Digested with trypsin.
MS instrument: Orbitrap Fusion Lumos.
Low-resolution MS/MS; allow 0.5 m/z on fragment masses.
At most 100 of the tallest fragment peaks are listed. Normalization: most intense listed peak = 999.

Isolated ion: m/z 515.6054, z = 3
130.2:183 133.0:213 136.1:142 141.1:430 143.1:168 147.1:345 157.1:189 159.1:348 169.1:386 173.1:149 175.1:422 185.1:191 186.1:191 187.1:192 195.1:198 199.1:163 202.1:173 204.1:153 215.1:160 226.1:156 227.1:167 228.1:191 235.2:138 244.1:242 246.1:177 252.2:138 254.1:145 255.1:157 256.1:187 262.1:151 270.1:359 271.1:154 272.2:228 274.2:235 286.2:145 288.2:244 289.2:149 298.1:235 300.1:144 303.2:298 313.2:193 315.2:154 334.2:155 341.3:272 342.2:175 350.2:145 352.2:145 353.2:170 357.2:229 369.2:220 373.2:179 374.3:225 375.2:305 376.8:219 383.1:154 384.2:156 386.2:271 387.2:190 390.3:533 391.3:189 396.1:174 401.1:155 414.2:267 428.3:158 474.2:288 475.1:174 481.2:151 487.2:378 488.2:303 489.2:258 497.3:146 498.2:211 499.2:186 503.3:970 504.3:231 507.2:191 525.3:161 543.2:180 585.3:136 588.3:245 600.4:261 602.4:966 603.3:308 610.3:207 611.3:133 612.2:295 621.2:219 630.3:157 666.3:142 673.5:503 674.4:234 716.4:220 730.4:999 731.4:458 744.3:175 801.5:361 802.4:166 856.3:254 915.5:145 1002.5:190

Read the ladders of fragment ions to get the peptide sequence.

Charge 3+ and m/z 515.6054 put the neutral mass of the precursor at 1543.794 Da.

Stepping through the y ions from the C-terminus, beginning from water plus a proton (19.018):
y1 147.1: +128.1 = K/Q
y2 303.2: +156.1 = R
y3 390.3: +87.1 = S
y4 503.3: +113.0 = L/I
y5 602.4: +99.1 = V
y6 673.5: +71.1 = A
y7 730.4: +56.9 = G
y8 801.5: +71.1 = A
y9 915.5: +114.0 = N
y10 1002.5: +87.0 = S
Last y -> MH+ (whole peptide): 542.3 = a gap, left open

Start at 1.007 (a proton) and follow the b series from the N-terminus:
b2 169.1: +168.1 = a gap that may be A + P (this step gives no order)
b3 270.1: +101.0 = T
b5 414.2: +144.1 = a gap that may be G + S (this step gives no order)
b6 543.2: +129.0 = E
b7 630.3: +87.1 = S
b8 744.3: +114.0 = N

Result: <gap 168.1>T<gap 144.1>ESNAGAVLSR(K/Q), incomplete where a mass is shown. Any L could be I.

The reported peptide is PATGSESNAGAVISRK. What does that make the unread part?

168.1: PA, 168.090 by calculation
144.1: GS, 144.053 by calculation
The peptide's calculated mass is 1543.795 Da.

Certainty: 99%
Ions assigned: 141.1 -> a2, 147.1 -> y1, 169.1 -> b2, 270.1 -> b3, 286.2 -> y2-17, 303.2 -> y2, 390.3 -> y3, 391.3 -> y3 iso1, 396.1 -> b5-18, 414.2 -> b5, 503.3 -> y4, 504.3 -> y4 iso1, 543.2 -> b6, 585.3 -> y5-17, 602.4 -> y5, 603.3 -> y5 iso1, 612.2 -> b7-18, 630.3 -> b7, 673.5 -> y6, 674.4 -> y6 iso1, 730.4 -> y7, 731.4 -> y7 iso1, 744.3 -> b8, 801.5 -> y8, 802.4 -> y8 iso1, 915.5 -> y9, 1002.5 -> y10